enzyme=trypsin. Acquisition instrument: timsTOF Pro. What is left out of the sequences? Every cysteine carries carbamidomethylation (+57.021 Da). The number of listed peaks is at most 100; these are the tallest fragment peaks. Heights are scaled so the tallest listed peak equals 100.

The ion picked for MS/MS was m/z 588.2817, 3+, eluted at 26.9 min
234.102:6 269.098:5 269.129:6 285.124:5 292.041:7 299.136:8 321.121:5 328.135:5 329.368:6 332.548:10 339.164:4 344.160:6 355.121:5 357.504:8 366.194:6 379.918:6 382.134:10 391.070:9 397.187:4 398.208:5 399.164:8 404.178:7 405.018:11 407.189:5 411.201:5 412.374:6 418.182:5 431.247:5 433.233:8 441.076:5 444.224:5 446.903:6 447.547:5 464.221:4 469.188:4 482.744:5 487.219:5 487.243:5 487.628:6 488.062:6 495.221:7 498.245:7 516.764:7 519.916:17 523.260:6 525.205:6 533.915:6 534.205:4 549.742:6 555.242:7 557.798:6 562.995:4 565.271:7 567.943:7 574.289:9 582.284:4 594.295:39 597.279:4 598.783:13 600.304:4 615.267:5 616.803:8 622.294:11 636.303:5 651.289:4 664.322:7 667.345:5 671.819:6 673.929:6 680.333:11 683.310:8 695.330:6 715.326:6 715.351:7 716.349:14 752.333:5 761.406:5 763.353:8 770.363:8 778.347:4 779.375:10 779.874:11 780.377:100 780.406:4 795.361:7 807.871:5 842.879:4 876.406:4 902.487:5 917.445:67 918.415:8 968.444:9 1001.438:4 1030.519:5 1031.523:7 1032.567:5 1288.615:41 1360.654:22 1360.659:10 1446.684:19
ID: TSQSAGSNLHWYQQR
Confidence: almost certain
Mods: none; Monoisotopic mass: 1761.8183 Da; Error: +2.8 ppm; Bond coverage: 7 of 14; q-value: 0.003; Stretches of unproven order: T1-Q3, G6-N8, Y12-R15
Labelled peaks: y4 594.295 | y5 780.377 | y6 917.445 | y7 1030.519 | y10 1288.615 | y11++ 680.333 | y12 1446.684 | b4 404.178 | y5-NH3 763.353 | y10-NH3++ 636.303 | y11-NH3++ 671.819 | y12-NH3++ 715.326 | b3-H2O 299.136 | internal HWYQ 615.267